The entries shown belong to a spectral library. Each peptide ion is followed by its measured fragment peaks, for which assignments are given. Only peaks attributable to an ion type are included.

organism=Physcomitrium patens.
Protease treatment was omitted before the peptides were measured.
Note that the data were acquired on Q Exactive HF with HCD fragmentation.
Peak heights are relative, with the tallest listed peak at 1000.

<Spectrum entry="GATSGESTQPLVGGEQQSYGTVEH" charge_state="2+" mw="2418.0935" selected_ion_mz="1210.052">
<mz_array>156.076 267.108 274.103 285.119 299.135 317.146 375.150 384.188 485.200 485.237 503.210 542.257 572.232 590.242 673.280 691.290 705.322 792.354 800.884 801.338 819.349 903.388 920.411 1011.477 1029.483 1048.474 1110.540 1111.542 1128.553 1177.512 1234.534 1273.545 1291.555 1390.623 1503.704 1504.711 1582.750 1583.747 1600.759 1601.763 1711.796 1712.796 1829.869 1830.863</mz_array>
<intensity_array>97 35 39 62 38 33 54 43 109 34 110 165 79 99 119 114 91 146 58 181 164 48 49 34 53 51 73 75 137 38 126 61 725 185 39 42 64 89 824 1000 78 111 35 50</intensity_array>
<label>"y1+" "y2-H2O+" "int. SGE" "y2+" "b4-H2O+" "b4+" "int. TSGE" "y3+" "b6-H2O+" "y4+" "b6+" "y5+" "b7-H2O+" "b7+" "b8-H2O+" "b8+" "y6+" "y7+" "y15++" "b9-H2O+" "b9+" "y8-NH3+" "y8+" "b11-H2O+" "b11+" "y9+" "b12-H2O+" "b12-H2O+ isotope" "b12+" "y10+" "y11+" "y12-H2O+" "y12+" "y13+" "y14+" "y14+ isotope" "y15-H2O+" "y15-NH3+" "y15+" "y15+ isotope" "y16-NH3+" "y16-NH3+ isotope" "y17+" "y17+ isotope"</label>
</Spectrum>
Estimated probability: 99%

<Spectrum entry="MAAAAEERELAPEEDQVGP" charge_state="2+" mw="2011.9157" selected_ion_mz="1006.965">
<mz_array>173.092 203.085 227.103 244.093 272.161 274.122 314.172 343.162 345.159 356.146 471.173 599.232 698.300 755.323 870.386 920.925 941.428 959.425 1044.517 1072.510 1115.551 1143.547 1369.640 1468.684 1498.683 1613.711 1741.772 1840.836</mz_array>
<intensity_array>76 27 31 31 33 50 62 22 24 80 70 178 136 40 210 63 49 38 38 251 84 1000 46 28 48 75 74 37</intensity_array>
<label>"y2+" "b2+" "int. PE" "int. DQ" "y3+" "b3+" "int. ELA" "int. DQV" "b4+" "int. PEE" "int. PEED" "int. PEEDQ" "int. PEEDQV" "y7-H2O+" "y8+" "b17++" "y9+" "b9+" "a10+" "b10+" "a11+" "b11+" "b13+" "y13+" "b14+" "b15+" "b16+" "b17+"</label>
</Spectrum>
Estimated probability: 99%

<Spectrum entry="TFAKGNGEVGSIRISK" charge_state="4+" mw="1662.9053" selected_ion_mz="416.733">
<mz_array>147.113 200.139 221.129 249.124 292.166 352.227 380.738 430.272 448.925 472.604 521.627 523.305 599.830 600.326 608.836 616.415 672.884 703.446 742.458 760.468 859.536</mz_array>
<intensity_array>96 109 1000 135 178 88 246 223 161 238 115 88 108 131 402 101 154 159 90 882 239</intensity_array>
<label>"y1+" "int. AK" "a2+" "b2+" "a3+" "y6++" "y7++" "y8++" "y13+++" "y14+++" "y15+++" "y10++" "y12-H2O++" "y12-NH3++" "y12++" "y5+" "y13++" "y6+" "y7-H2O+" "y7+" "y8+"</label>
</Spectrum>
Estimated probability: 99%

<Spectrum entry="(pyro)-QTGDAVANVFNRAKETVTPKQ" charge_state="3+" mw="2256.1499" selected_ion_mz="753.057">
<mz_array>226.155 244.093 275.172 327.203 357.141 372.225 385.136 428.178 438.163 456.173 473.272 527.247 555.242 626.279 636.357 636.859 663.358 673.389 682.365 709.892 747.054 759.426 792.893 802.431 807.937 816.448 839.390 842.959 843.454 843.953 851.966 892.983 901.500 934.468 937.019 943.475 943.976 1023.046 1056.047 1327.632 1885.936</mz_array>
<intensity_array>402 27 51 55 41 340 581 73 28 802 77 127 238 72 31 46 30 49 26 159 100 89 35 65 30 260 88 35 101 114 1000 39 353 51 147 31 55 26 190 41 39</intensity_array>
<label>"int. PK" "int. GDA" "y2+" "int. TPK" "a4+" "y3+" "b4+" "a5+" "b5-H2O+" "b5+" "y4+" "a6+" "b6+" "b7+" "y11++" "y11++ isotope" "y18+++" "y6+" "y19+++" "y12++" "prec-H2O+++" "y13++" "b15++" "y7+" "y14-NH3++" "y14++" "b9+" "y15-H2O++" "y15-NH3++" "y15-NH3++ isotope" "y15++" "y16-NH3++" "y16++" "b18-H2O++" "y17++" "b18++" "b18++ isotope" "y19++" "b20++" "b13+" "b18+"</label>
</Spectrum>
Estimated probability: 99%

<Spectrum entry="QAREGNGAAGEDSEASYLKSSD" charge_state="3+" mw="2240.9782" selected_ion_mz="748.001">
<mz_array>187.071 203.066 221.077 242.186 302.098 308.109 357.171 373.136 383.683 384.177 392.689 419.202 419.697 428.208 436.204 456.719 512.235 521.239 549.289 569.748 578.753 613.264 622.269 656.312 677.786 686.790 712.352 713.338 722.310 741.999 756.820 767.343 784.371 799.384 838.374 855.407 870.421 895.399 912.429 999.464 1011.463 1041.471 1086.496 1156.498 1201.521 1387.585</mz_array>
<intensity_array>155 133 204 199 153 140 216 225 169 211 333 189 156 260 854 156 179 145 548 340 240 208 231 178 296 226 443 245 172 263 246 352 898 1000 328 789 984 191 273 321 186 356 366 249 497 330</intensity_array>
<label>"int. EG" "y2-H2O+" "y2+" "int. LK" "int. GED" "y3+" "b7++" "int. AGED" "b8-H2O++" "b8-NH3++" "b8++" "b9-H2O++" "b9-NH3++" "b9++" "y4+" "b10++" "b11-H2O++" "b11++" "y5+" "b12-H2O++" "b12++" "b13-H2O++" "b13++" "b6+" "b14-H2O++" "b14++" "y6+" "b7+" "b15++" "prec-H2O+++" "b16-H2O++" "b8-NH3+" "b8+" "y7+" "b9-NH3+" "b9+" "y8+" "b10-NH3+" "b10+" "y9+" "b20++" "b11+" "y10+" "b12+" "y11+" "y13+"</label>
</Spectrum>
Estimated probability: 99%